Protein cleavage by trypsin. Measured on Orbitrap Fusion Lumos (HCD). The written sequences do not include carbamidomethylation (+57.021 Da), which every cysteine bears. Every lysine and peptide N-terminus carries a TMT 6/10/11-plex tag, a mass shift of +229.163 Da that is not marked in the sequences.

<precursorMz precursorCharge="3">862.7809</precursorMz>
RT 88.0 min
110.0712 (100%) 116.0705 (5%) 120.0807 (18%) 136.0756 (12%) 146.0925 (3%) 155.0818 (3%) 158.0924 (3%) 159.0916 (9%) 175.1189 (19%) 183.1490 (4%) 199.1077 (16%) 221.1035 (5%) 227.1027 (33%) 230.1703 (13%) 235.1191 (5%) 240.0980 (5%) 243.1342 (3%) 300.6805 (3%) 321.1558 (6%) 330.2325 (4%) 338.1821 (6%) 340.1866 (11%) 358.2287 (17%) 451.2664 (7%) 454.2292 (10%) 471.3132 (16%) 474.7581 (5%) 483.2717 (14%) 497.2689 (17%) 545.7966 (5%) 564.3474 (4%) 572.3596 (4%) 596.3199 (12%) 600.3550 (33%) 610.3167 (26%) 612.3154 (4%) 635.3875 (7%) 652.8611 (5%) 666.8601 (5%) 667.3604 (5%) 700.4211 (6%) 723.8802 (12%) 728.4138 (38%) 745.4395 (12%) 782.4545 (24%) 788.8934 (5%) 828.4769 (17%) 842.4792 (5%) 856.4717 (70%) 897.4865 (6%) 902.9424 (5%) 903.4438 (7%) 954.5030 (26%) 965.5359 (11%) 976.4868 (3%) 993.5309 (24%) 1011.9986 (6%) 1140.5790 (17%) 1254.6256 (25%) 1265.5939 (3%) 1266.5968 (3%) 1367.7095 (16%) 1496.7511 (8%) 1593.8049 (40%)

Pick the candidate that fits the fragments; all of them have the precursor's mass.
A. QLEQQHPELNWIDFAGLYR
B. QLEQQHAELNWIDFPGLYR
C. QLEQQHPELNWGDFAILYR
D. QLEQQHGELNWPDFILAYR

C
Matched ions (b and y): 20 for A, 11 for B, 27 for C and 15 for D.

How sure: 99%
Peak identities: 110.0712 Imm-H; 856.4717 b5+; 1593.8049 y13+; 728.4138 b4+; 227.1027 internal-PE; 600.3550 b3+; 610.3167 b8++; 954.5030 y8+; 1254.6256 y10+; 782.4545 y6+; 993.5309 b6+; 175.1189 y1+; 120.0807 Imm-F; 828.4769 a5+; 497.2689 b6++; 1140.5790 y9+; 358.2287 b1+; 471.3132 b2+; 1367.7095 y11+; 199.1077 internal-PE-CO; 230.1703 cleaved tag; 723.8802 b10++; 136.0756 Imm-Y; 965.5359 a6+; 340.1866 internal-PEL; 454.2292 internal-PELN; 159.0916 Imm-W; 1496.7511 y12+; 451.2664 y3+; 903.4438 b13++ isotope; 635.3875 y5+; 897.4865 y7+; 700.4211 a4+; 338.1821 y2+; 321.1558 y2-NH3+; 1011.9986 b15++; 788.8934 y13-NH3++; 902.9424 b13++; 545.7966 b7++; 235.1191 internal-HP; 667.3604 b9++ isotope; 666.8601 b9++; 572.3596 a3+; 564.3474 y4+; 330.2325 a1+; 243.1342 internal-LE; 976.4868 b14++; 158.0924 y1-NH3+